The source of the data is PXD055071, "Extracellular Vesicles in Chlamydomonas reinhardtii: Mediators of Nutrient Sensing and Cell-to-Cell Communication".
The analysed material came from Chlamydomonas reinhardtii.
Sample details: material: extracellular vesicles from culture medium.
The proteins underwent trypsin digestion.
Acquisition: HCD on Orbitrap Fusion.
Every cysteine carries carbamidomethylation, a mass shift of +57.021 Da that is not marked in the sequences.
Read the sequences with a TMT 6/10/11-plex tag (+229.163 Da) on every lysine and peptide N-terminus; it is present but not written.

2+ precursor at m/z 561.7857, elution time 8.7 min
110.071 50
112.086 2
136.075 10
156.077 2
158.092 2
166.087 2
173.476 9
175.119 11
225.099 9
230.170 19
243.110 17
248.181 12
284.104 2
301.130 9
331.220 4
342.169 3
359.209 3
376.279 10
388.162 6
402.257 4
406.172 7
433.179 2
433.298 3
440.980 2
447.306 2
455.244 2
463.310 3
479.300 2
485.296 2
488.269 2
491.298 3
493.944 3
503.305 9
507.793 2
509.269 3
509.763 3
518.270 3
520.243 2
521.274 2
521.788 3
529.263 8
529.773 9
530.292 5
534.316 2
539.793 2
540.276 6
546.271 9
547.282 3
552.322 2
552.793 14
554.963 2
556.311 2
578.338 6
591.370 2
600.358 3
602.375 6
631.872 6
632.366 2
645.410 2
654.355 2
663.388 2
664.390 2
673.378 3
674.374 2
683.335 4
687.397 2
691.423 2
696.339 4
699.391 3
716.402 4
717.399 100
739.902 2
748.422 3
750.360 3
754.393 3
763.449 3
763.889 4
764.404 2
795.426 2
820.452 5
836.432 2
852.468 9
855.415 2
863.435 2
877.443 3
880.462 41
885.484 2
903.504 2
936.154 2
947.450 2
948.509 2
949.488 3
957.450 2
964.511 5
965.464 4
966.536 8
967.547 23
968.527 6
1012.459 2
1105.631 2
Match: TATVDYHS - secure, 99%
Modified residues: only the fixed ones | Chemical formula: C46[13C]4H76N11[15N]O17 | Monoisotopic mass: 1121.5556 Da | Error: +1.1 ppm | Backbone bonds with an ion: 7 of 7 | Source protein: 60S ribosomal protein L18a (CHLRE_01g047750v5, A8HN50) | Protein positions: 131-138 | Measured neutral mass: 1121.557 Da | Cleavage: one end was not made by the enzyme | Order not shown by the fragments: none
Identified fragments:
- 717.399: b5
- 110.071: immonium H
- 880.462: b6
- 230.170: tag ion
- 243.110: y2
- 136.075: immonium Y
- 225.099: y2-H2O
- 852.468: a6
- 503.305: b3
- 301.130: int YH
- 406.172: y3
- 388.162: y3-H2O
- 602.375: b4
- 402.257: b2
- 331.220: b1
- 509.269: b7 2+
- 699.391: b5-H2O
- 485.296: b3-H2O